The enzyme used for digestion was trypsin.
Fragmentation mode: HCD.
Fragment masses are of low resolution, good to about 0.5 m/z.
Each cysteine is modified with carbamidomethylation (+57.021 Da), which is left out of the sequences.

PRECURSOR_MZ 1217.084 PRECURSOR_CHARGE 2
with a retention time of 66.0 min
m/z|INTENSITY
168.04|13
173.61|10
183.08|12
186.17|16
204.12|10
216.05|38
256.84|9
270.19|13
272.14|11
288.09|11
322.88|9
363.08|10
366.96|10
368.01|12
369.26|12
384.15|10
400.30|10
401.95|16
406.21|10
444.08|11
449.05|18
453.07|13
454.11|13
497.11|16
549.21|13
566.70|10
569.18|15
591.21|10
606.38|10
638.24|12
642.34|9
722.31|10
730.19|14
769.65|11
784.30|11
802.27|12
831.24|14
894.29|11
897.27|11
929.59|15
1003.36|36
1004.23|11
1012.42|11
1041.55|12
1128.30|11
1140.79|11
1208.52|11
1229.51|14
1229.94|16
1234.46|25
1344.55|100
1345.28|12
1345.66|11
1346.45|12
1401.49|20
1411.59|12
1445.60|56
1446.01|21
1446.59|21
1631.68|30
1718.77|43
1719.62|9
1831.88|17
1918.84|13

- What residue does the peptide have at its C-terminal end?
  Arginine, written R.

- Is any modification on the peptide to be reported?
  No, there is none to report.

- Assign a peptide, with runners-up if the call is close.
    SQVSLSLSSVTPEDTAVYYCAR (prob. 99%)

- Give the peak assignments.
  216.05 (b2); 384.15 (b4-18); 406.21 (y3); 569.18 (y4); 784.30 (b8-18); 802.27 (b8); 831.24 (y6); 1003.36 (y8); 1004.23 (y8 isotope); 1229.51 (y10-18); 1344.55 (y11); 1445.60 (y12); 1631.68 (y14); 1718.77 (y15); 1719.62 (y15 isotope); 1831.88 (y16); 1918.84 (y17)

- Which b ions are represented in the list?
  b2 and b8.